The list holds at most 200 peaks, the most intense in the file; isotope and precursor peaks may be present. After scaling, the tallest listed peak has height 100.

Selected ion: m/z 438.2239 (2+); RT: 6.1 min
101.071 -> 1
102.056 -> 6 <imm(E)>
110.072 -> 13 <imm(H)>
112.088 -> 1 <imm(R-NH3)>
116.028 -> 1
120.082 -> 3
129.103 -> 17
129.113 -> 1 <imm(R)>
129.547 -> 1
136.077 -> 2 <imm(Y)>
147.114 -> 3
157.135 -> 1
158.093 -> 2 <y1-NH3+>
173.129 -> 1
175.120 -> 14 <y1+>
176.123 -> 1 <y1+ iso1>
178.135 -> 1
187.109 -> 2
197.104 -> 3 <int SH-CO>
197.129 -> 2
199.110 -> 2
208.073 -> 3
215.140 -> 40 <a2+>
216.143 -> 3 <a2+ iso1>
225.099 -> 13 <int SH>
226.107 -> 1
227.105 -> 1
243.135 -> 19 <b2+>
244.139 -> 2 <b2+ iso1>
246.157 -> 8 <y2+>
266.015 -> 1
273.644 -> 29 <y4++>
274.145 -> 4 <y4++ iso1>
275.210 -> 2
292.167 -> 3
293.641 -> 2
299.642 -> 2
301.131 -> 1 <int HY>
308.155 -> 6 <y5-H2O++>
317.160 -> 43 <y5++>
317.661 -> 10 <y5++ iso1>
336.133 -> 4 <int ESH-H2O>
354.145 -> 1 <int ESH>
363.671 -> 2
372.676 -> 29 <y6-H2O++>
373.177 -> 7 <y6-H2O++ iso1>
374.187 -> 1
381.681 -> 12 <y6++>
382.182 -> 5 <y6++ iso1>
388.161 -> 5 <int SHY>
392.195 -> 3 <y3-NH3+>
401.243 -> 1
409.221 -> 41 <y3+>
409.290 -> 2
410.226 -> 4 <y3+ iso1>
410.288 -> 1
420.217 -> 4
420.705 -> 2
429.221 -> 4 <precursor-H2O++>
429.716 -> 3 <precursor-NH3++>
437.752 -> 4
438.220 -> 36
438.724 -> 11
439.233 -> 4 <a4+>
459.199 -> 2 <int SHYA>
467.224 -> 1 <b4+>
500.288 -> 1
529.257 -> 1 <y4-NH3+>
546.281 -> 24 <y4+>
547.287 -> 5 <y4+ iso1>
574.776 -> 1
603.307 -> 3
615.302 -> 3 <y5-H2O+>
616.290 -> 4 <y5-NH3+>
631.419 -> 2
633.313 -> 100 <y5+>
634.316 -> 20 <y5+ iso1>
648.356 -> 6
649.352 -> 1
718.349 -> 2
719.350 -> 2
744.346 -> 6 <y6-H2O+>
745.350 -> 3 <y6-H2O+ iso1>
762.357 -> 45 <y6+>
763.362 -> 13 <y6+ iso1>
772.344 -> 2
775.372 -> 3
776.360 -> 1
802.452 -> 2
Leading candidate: LESHYAR (confidence 99%)
PTMs: none; Formula: C38H58N12O12; Intensity explained: 80%; Backbone bonds with an ion: 6 of 6; Species: Acididesulfobacillus acetoxydans; Cleavage: one end was not made by the enzyme

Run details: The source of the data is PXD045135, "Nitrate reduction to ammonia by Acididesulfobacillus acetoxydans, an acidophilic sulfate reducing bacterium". The specimen is from Acididesulfobacillus acetoxydans. Sample conditions: strain: DSM 29876; material: cells; medium: anoxic basal medium with glycerol and yeast extract; time: mid-exponential phase; treatment: nitrate as electron acceptor (20 mM nitrate). The proteins underwent trypsin digestion. Instrument: Orbitrap Exploris 480 (fragmentation by HCD).